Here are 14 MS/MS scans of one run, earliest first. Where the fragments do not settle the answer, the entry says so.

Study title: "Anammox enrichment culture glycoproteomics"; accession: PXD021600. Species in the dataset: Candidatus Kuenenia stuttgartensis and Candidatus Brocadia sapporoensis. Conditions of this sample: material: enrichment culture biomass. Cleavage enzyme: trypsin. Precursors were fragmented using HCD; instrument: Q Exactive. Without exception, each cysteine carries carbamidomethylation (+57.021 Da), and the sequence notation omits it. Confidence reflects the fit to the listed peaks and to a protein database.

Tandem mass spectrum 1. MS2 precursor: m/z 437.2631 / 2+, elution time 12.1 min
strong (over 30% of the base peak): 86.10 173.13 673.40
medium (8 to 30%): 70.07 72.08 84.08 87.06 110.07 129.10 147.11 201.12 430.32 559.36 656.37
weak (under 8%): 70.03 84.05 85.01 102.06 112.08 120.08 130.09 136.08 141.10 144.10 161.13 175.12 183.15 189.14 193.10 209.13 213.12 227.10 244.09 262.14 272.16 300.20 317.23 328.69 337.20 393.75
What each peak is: 175.12 y1 +R | 317.23 y2 +K[+14.0157] | 430.32 y3 +L | 559.36 y4 +E | 673.40 y5 +N | 337.20 y5^2 | 393.75 y6^2 +L | 201.12 b2 +SL | 300.20 y2-NH3 | 656.37 y5-NH3 | 328.69 y5-NH3^2 | 173.13 a2 | 244.09 int. NE | 84.05 Imm-E-H2O | 86.10 Imm-L/I | 87.06 Imm-N | 102.06 Imm-E
Sequence: SLNELK[+14.0157]R [low, 50%]; SLNELKR[+14.0157] [low, 40%]
These differ only in where the modification sits.

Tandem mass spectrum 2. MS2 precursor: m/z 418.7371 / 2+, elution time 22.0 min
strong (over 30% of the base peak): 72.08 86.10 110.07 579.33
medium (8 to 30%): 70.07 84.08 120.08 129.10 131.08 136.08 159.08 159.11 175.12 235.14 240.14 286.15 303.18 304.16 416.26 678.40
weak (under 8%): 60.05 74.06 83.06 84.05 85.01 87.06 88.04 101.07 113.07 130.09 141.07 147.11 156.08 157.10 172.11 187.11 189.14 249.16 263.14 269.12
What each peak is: 189.14 y1 +R[+14.0157] | 303.18 y2 +N | 416.26 y3 +I | 579.33 y4 +Y | 678.40 y5 +V | 159.08 b2 +AS | 172.11 y1-NH3 | 286.15 y2-NH3 | 141.07 b2-H2O | 240.14 b3-H2O | 131.08 a2 | 159.11 int. SV-CO | 187.11 int. SV | 235.14 int. VY-CO | 263.14 int. VY | 60.05 Imm-S | 72.08 Imm-V | 86.10 Imm-L/I | 87.06 Imm-N | 136.08 Imm-Y
Sequence: ASVYINR[+14.0157] [high, 90%]

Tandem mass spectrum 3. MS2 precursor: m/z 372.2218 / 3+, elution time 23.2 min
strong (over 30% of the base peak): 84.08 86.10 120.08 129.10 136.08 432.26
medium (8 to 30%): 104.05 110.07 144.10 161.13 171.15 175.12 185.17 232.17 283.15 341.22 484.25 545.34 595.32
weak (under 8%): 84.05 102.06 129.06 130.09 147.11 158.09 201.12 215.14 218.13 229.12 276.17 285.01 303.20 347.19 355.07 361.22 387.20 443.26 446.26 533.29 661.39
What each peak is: none made
Sequence: none found

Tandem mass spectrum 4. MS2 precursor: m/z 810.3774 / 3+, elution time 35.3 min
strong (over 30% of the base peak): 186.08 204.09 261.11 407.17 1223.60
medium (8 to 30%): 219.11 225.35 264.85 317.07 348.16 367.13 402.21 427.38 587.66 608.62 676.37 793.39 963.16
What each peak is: none made
Sequence: no peptide assigned

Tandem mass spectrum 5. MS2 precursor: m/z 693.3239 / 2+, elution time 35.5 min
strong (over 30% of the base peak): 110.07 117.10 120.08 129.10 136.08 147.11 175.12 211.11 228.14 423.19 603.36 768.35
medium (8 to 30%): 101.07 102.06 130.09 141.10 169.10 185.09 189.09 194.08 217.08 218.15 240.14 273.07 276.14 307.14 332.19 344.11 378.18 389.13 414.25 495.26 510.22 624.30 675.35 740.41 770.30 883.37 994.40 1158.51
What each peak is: 147.11 y1 +K | 218.15 y2 +A | 332.19 y3 +N | 495.26 y4 +Y | 624.30 y5 +E | 768.35 y7 +GS | 883.37 y8 +N[+0.9840] | 1158.51 y10 +FQ | 228.14 b2 +VQ | 129.10 y1-H2O | 130.09 y1-NH3 | 211.11 b2-NH3 | 389.13 int. N[+0.9840]GSE | 101.07 Imm-Q | 102.06 Imm-E | 120.08 Imm-F | 136.08 Imm-Y
Sequence: VQFQN[+0.9840]GSEYNAK [very high, 99%]

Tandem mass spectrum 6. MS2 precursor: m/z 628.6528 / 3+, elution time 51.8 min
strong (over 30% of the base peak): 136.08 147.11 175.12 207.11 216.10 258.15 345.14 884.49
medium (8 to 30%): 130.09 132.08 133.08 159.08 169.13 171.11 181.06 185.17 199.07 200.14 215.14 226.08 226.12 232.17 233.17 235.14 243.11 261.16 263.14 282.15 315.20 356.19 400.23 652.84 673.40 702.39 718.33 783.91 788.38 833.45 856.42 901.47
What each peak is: 147.11 y1 +K | 261.16 y2 +N | 718.33 y7 | 130.09 y1-NH3 | 207.11 a2 | 136.08 Imm-Y
Sequence: AYPTTIIYDKN[+0.9840]GDVANK [very low, 35%]

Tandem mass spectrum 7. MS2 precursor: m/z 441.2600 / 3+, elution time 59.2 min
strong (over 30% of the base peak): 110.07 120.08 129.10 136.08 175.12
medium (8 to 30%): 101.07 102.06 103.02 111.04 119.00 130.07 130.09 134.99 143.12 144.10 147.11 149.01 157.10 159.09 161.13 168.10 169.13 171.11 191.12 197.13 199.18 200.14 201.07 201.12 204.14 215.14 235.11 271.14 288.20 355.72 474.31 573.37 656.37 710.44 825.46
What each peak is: none made
Sequence: none found

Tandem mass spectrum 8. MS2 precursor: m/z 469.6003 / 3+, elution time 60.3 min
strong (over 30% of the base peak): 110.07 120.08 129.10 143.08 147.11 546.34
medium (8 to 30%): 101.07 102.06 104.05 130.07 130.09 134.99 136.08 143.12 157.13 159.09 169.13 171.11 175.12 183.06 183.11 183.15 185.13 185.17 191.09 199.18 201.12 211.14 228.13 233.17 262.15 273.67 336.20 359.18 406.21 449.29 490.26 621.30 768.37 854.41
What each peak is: none made
Sequence: no confident match

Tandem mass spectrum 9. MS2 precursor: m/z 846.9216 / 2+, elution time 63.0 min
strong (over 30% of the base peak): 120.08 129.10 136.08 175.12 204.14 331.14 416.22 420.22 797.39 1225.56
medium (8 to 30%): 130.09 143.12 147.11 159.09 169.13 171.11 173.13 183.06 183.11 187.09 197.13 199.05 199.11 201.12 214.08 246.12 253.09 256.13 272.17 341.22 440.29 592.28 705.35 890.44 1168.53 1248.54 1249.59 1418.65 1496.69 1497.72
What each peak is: 147.11 y1 +K | 204.14 y2 +G | 1168.53 y11 | 1225.56 y12 +G | 1496.69 y15 +TGL | 797.39 y16^2 +P | 197.13 b2 +VP | 129.10 y1-H2O | 130.09 y1-NH3 | 169.13 a2 | 256.13 int. PTG
Sequence: VPTGLGPSSVCLSPDGK plus a sodium ion in place of a proton (+21.982 Da), site not determined [low, 40%]

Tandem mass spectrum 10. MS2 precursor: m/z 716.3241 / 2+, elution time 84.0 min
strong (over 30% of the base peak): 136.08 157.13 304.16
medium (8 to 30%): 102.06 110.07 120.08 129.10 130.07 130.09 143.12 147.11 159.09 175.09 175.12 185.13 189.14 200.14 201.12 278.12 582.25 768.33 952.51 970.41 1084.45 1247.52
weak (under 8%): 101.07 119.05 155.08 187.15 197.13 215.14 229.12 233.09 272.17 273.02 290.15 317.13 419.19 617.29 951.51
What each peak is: 175.12 y1 +R | 304.16 y2 +D[+14.0157] | 419.19 y3 +D | 582.25 y4 +Y | 768.33 y5 +W | 201.12 b2 +SL | 136.08 Imm-Y | 159.09 Imm-W
Sequence: SLYNWWYDD[+14.0157]R [low, 50%]; SLYNWWYDDR[+14.0157] [very low, 30%]; SLYNWWYD[+14.0157]DR [very low, 10%]
These differ only in where the modification sits.

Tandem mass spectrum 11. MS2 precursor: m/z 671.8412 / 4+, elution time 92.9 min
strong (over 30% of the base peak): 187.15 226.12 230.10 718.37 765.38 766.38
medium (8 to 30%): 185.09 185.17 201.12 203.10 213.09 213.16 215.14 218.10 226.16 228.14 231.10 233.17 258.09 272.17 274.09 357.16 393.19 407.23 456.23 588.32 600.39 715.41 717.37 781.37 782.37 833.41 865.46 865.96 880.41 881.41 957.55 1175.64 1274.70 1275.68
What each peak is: 600.39 y5 | 715.41 y6 +D | 957.55 y8 +NK | 1175.64 y10 +SM | 588.32 y10^2 | 1274.70 y11 +V | 865.46 y15^2 | 231.10 b2 +TE | 213.09 b2-H2O | 203.10 a2 | 865.96 y15^2 13C
Sequence: TEGYVGAEFPQMVVSMNKDNVIVR as its M+1 isotope [high, 90%]

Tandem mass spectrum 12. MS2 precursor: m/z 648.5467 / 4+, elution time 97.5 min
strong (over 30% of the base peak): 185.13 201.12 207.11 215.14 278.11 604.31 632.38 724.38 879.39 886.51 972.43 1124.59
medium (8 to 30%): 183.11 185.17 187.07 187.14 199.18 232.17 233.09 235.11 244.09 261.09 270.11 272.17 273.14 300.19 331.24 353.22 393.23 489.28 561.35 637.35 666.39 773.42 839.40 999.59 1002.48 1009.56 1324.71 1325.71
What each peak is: 393.23 y3 +AFR | 637.35 y5 +PF | 724.38 y6 +S | 839.40 y7 +D | 1002.48 y8 +Y | 879.39 y14^2 | 972.43 y15^2 +W | 185.13 b2 +AL
Sequence: ALYNWWYD[-18.0106]DRSHYDSPFAFR [very low, 20%]; ALYNWWYDD[-18.0106]RSHYDSPFAFR [very low, 20%]
These differ only in where the modification sits.

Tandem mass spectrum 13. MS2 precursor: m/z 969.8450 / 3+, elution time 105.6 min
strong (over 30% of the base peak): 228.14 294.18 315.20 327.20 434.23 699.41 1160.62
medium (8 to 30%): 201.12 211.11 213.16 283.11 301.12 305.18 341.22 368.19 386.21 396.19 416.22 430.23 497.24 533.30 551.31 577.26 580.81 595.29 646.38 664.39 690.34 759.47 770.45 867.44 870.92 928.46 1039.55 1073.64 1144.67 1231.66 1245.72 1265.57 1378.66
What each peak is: 294.18 y2 +FK | 551.31 y4 +WA | 664.39 y5 +L | 1160.62 y10 | 580.81 y10^2 | 1231.66 y11 +A | 301.12 b3 +EGN | 577.26 b5 +IY | 690.34 b6 +I | 1265.57 b12 | 1378.66 b13 +L | 283.11 b3-H2O | 396.19 b4-H2O | 327.20 int. NVL | 341.22 int. NLL | 497.24 int. PEGNV
Sequence: EGNIYITSTDGNLLAIAPEGNVLWAFK as its M+1 isotope [high, 90%]

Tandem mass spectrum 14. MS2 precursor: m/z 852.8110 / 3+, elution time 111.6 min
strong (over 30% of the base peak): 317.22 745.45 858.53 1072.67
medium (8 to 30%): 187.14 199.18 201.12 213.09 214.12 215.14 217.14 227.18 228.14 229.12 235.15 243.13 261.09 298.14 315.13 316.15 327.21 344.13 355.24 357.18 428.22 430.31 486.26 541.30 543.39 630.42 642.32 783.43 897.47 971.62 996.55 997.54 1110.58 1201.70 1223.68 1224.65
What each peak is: 317.22 y3 +GIK | 430.31 y4 +L | 543.39 y5 +L | 630.42 y6 +S | 745.45 y7 +D | 858.53 y8 +I | 971.62 y9 +I | 1072.67 y10 +T | 1201.70 y11 +E | 227.18 b2 +LL | 355.24 b3 +Q | 541.30 b5 +GE | 783.43 b7 +IE | 897.47 b8 +N | 996.55 b9 +V | 1110.58 b10 +N | 1223.68 b11 +L | 199.18 a2 | 187.14 int. TI-CO | 201.12 int. SL | 214.12 int. NV | 215.14 int. TI | 228.14 int. NL | 229.12 int. ID | 243.13 int. EI | 261.09 int. ME | 298.14 int. IDS-H2O | 315.13 int. QGE | 316.15 int. IDS | 327.21 int. VNL | 357.18 int. IEN | 428.22 int. LQGE
Sequence: LLQGEIENVNLMETIIDSLLGIK as its M+1 isotope [very high, 99%]